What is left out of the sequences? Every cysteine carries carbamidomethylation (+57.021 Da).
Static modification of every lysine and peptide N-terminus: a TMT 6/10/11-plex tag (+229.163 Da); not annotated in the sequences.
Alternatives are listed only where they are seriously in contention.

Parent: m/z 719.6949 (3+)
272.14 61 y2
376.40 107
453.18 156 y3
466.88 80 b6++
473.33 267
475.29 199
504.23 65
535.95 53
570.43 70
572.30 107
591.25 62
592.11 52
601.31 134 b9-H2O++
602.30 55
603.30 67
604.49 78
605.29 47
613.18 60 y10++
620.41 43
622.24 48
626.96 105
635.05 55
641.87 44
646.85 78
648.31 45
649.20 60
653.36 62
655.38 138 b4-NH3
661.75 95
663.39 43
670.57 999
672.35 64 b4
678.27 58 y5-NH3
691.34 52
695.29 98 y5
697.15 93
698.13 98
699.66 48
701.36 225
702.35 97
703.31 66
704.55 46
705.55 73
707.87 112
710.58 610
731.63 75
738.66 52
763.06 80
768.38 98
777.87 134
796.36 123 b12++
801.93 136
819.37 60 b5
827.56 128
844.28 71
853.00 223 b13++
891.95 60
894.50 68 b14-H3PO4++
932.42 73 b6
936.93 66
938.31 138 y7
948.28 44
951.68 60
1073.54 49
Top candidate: ISQNFLSSINEEIT[+79.9663]PR
Chance of being right: 0.90
Theoretical neutral mass: 2156.0718 Da
Precursor mass error: -4.1 ppm
Share of listed intensity explained: 22%
Measured neutral mass: 2156.063 Da
Order not shown by the fragments: I1-N4, S7-I9, N10-E11, P15-R16

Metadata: Organism: Homo sapiens. Experimental condition: strain: HEK293T; material: cells; extract: phosphopeptide enrichment (Fe-NTA); fraction: 6. Digestion: trypsin. Instrument = Orbitrap Fusion Lumos; fragmentation = CID. Fragment tolerance: 0.5 m/z.